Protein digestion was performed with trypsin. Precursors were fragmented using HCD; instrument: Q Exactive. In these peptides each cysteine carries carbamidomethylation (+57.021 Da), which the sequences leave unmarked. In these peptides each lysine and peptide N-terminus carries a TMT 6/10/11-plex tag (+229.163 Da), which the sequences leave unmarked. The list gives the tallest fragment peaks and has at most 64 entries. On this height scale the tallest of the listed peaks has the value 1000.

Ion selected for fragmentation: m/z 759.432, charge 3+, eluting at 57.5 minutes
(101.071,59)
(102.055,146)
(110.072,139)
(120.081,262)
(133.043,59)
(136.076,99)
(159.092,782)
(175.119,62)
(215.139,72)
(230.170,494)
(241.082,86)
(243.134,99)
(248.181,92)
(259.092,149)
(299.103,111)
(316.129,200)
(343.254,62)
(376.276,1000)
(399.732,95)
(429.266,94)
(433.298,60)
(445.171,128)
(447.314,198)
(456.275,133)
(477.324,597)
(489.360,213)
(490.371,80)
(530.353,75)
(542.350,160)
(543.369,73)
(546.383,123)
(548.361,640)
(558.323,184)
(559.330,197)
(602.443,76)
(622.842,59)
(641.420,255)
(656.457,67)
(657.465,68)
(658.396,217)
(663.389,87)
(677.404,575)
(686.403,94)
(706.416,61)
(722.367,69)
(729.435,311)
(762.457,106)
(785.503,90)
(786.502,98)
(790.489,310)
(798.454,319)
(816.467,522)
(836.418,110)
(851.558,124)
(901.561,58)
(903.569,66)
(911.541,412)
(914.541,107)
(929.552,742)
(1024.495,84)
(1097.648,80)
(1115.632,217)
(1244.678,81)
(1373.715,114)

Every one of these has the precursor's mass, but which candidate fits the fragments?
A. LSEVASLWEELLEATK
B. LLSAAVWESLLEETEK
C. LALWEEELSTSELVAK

Candidate A.

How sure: 99%
Interpreted peaks:
m/z 102.055: Imm-E
m/z 159.092: Imm-W
m/z 215.139: internal EL-CO
m/z 230.170: intact tag
m/z 241.082: internal EE-H2O
m/z 243.134: internal EL
m/z 259.092: internal EE
m/z 316.129: internal WE
m/z 343.254: b1
m/z 376.276: y1
m/z 445.171: internal WEE
m/z 477.324: y2
m/z 530.353: y3-H2O
m/z 548.361: y3
m/z 559.330: b3
m/z 658.396: b4
m/z 677.404: y4
m/z 729.435: b5
m/z 790.489: y5
m/z 798.454: b6-H2O
m/z 816.467: b6
m/z 901.561: a7
m/z 903.569: y6
m/z 911.541: b7-H2O
m/z 929.552: b7
m/z 1115.632: b8
m/z 1244.678: b9
m/z 1373.715: b10